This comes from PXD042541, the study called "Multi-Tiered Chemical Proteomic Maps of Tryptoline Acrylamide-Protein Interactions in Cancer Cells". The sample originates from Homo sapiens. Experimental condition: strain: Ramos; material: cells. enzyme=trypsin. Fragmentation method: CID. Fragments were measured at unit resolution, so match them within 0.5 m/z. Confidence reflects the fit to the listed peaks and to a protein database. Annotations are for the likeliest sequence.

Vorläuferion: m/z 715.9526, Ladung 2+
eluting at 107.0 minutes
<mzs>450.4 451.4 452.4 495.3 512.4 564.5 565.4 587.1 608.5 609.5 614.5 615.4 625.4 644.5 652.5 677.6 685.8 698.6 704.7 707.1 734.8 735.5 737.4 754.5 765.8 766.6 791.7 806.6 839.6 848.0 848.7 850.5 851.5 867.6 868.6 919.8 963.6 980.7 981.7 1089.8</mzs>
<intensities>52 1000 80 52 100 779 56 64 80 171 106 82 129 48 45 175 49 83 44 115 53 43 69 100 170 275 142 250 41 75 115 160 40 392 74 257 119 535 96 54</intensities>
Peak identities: y1+ +K(tmtpro) 451.4 | y2+ +L 564.5 | y3+ +I 677.6 | y4+ +E 806.6 | y5+ +I 919.8 | y7+ +GI 1089.8 | y8++ +Q 609.5 | b5+ 512.4 | b6+ +I 625.4 | b7+ +E 754.5 | b8+ +I 867.6 | b9+ +L 980.7 | b5-NH3+ 495.3 | b6-NH3+ 608.5 | b7-NH3+ 737.4 | b8-NH3+ 850.5 | b9-NH3+ 963.6 | a8+ 839.6 | parent-H2O++ 707.1 | y1+ isotope 452.4 | y2+ isotope 565.4 | b8-NH3+ isotope 851.5 | b8+ isotope 868.6 | b9+ isotope 981.7
Possible sequences:
  NVQGIIEILK(tmtpro) 99%
Calculated mass: 1429.8829 Da
Share of listed intensity explained: 77%
Bond coverage: 7 of 9
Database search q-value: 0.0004
Protein match: Leucine-rich PPR motif-containing protein, mitochondrial (LRPPRC, P42704)
Measured neutral mass: 1429.891 Da
Stretches of unproven order: N1-V2, G4-I5